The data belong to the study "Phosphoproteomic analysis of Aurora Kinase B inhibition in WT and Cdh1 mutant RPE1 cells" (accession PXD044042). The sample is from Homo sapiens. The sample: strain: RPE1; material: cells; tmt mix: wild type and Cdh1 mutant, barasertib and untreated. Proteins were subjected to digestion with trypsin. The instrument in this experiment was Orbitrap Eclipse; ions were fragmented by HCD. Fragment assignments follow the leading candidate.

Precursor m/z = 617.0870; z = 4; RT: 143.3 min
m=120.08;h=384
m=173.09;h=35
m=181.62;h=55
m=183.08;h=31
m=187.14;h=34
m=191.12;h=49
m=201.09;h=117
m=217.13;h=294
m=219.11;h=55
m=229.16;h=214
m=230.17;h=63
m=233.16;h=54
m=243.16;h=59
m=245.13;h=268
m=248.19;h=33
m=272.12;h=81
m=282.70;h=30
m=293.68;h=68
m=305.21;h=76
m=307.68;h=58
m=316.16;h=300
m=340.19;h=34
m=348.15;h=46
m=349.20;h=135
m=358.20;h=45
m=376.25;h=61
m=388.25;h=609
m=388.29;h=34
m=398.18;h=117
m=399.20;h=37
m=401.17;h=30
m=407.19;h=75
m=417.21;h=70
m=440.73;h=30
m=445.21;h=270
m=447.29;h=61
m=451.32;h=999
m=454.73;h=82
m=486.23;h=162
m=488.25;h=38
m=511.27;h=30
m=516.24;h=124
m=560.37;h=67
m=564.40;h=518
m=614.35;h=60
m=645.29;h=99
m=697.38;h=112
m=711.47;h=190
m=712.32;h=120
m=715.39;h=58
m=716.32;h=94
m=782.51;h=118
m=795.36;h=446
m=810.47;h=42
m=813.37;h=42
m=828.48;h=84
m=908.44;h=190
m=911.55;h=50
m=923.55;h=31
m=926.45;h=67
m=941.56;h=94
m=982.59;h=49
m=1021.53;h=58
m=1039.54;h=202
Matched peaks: 451.32 [y1]; 564.40 [y2]; 282.70 [y2++]; 711.47 [y3]; 782.51 [y4]; 911.55 [y5]; 982.59 [y6]; 486.23 [b1]; 712.32 [b3]; 813.37 [b4]; 926.45 [b5]; 1039.54 [b6]; 614.35 [b3-H3PO4]; 715.39 [b4-H3PO4]; 795.36 [b4-H2O]; 828.48 [b5-H3PO4]; 908.44 [b5-H2O]; 941.56 [b6-H3PO4]; 1021.53 [b6-H2O]; 173.09 [int(AE-CO)]; 183.08 [int(AE-H2O)]; 191.12 [int(FA-CO)]; 201.09 [int(AE)]; 217.13 [int(PF-CO)]; 219.11 [int(FA)]; 245.13 [int(PF)]; 272.12 [int(AEA)]; 316.16 [int(PFA)]; 348.15 [int(FAE)]; 401.17 [int(AEAE)]; 445.21 [int(PFAE)]; 516.24 [int(PFAEA)]; 645.29 [int(PFAEAE)]; 120.08 [Imm-F]; 305.21 [tag ion]
Sequence: [TMTpro]-T[Phospho]PETLLPFAEAEAFLK[TMTpro], high, 99%
Mods: a TMTpro tag on the N-terminus, phosphorylation on T1 and a TMTpro tag on K16
Theoretical neutral mass: 2464.3152 Da
Mass error: +1.5 ppm
Intensity explained: 70%
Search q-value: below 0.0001
Protein: MAP7 domain-containing protein 1 (MAP7D1, Q3KQU3)
Taxon: Homo sapiens